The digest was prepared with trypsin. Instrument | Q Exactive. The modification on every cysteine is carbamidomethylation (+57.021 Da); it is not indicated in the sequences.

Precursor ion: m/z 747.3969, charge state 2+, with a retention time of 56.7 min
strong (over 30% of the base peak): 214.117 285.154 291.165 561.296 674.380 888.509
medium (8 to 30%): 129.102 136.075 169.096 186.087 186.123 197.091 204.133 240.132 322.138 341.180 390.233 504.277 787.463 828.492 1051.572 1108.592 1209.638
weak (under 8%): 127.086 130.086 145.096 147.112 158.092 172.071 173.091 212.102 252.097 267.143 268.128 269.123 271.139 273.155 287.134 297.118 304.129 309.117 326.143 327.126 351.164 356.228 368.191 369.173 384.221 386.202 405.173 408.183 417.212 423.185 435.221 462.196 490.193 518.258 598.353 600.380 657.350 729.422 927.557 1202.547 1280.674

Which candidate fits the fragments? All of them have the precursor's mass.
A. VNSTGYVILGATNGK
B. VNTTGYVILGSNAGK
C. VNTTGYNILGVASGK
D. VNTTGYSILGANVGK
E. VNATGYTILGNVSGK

E, that is, VNATGYTILGNVSGK. b and y ions matched to peaks: 4 for A, 4 for B, 5 for C, 4 for D and 16 for E.

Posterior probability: 99%
Labelled peaks: 147.11: y1, 204.13: y2, 291.17: y3, 390.23: y4, 504.28: y5, 561.30: y6, 674.38: y7, 787.46: y8, 888.51: y9, 1051.57: y10, 1108.59: y11, 1209.64: y12, 1280.67: y13, 214.12: b2, 285.15: b3, 386.20: b4, 129.10: y1-18, 130.09: y1-17, 273.16: y3-18, 657.35: y7-17, 197.09: b2-17, 267.14: b3-18, 268.13: b3-17, 368.19: b4-18, 369.17: b4-17, 186.12: a2, 145.10: internal AT-28, 158.09: internal NA-28, 172.07: internal GN, 173.09: internal AT, 186.09: internal NA, 269.12: internal NAT-18, 271.14: internal GNV, 287.13: internal NAT, 304.13: internal TGY-18, 322.14: internal TGY, 384.22: internal LGNV, 423.19: internal TGYT, 435.22: internal GYTI, 136.08: immonium Y